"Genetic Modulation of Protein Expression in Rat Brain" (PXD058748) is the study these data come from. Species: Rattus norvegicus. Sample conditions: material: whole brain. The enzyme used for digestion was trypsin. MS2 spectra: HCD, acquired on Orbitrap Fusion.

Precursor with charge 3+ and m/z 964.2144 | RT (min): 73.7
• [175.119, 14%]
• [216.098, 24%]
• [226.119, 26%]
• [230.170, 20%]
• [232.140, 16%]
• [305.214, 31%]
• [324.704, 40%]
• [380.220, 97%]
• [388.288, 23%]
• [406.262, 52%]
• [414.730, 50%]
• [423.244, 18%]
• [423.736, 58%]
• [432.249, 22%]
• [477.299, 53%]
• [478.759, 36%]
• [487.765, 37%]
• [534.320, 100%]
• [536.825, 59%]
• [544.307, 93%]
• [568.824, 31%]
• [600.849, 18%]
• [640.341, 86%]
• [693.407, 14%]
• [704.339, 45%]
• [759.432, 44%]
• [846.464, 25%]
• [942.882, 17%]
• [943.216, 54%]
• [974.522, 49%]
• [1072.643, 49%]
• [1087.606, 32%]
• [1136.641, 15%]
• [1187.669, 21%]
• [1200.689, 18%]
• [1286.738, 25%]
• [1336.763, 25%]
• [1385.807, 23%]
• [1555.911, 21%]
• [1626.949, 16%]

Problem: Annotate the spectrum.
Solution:
175.119 y1
226.119 int(AGP)
305.214 intact tag
406.262 b1
477.299 b2
534.320 b3
536.825 y7-CH4SO(2+)
568.824 y7(2+)
640.341 y6-CH4SO
704.339 y6
759.432 b5
846.464 b6
942.882 precursor-CH4SO(3+)
943.216 precursor-CH4SO(3+) isotope
974.522 b7
1072.643 y7-CH4SO
1087.606 b8
1136.641 y7
1187.669 y8-CH4SO
1200.689 b9
1286.738 y9-CH4SO
1385.807 y10-CH4SO
1555.911 y12-CH4SO
1626.949 y13-CH4SO

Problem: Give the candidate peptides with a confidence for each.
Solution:
* (tmtpro)-TAGPQSQLLAGIVVDK(tmtpro)PPSTM(ox)R [0.99]

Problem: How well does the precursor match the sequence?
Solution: The expected m/z is 964.2154, making the error -1.0 ppm.

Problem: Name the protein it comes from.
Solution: Gamma-adducin (Add3, Q62847), residues 518 to 539.